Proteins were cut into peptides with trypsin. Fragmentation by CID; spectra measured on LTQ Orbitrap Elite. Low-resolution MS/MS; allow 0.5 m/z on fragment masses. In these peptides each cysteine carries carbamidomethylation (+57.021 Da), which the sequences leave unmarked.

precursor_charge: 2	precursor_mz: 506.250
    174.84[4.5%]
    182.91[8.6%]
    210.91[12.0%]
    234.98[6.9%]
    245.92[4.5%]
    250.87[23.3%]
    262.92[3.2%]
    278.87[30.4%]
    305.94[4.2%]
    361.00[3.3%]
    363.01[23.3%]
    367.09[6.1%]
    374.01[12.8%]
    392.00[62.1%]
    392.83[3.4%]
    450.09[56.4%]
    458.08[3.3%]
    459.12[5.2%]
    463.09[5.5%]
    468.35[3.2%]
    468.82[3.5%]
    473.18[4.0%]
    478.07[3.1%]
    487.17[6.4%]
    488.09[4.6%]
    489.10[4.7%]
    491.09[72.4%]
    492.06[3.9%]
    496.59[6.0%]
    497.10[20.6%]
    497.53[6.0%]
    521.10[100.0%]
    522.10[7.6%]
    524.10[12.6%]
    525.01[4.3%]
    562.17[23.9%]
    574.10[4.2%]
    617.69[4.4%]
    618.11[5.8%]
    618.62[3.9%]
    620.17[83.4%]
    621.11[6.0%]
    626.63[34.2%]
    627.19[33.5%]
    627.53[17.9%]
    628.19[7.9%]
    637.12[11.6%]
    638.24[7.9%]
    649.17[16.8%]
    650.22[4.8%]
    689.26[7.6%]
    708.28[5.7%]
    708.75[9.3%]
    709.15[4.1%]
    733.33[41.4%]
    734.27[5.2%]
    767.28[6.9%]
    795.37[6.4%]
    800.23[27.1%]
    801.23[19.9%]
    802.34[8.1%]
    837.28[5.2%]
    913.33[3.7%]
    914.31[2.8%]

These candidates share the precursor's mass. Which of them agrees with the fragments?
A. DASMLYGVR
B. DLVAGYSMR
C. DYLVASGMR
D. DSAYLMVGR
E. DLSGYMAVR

Which one? C, DYLVASGMR.

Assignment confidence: 0.99
Fragment matches: 521.10 = y5, 620.17 = y6, 491.09 = b4, 392.00 = b3, 450.09 = y4, 733.33 = y7, 278.87 = b2, 562.17 = b5, 363.01 = y3, 250.87 = a2, 497.10 = precursor-H2O++, 649.17 = b6, 374.01 = b3-H2O, 522.10 = y5 13C, 367.09 = y7++, 621.11 = y6 13C, 463.09 = a4, 837.28 = b8, 734.27 = y7 13C, 650.22 = b6 13C, 174.84 = y1, 305.94 = y2, 473.18 = b4-H2O, 492.06 = b4 13C, 392.83 = b3 13C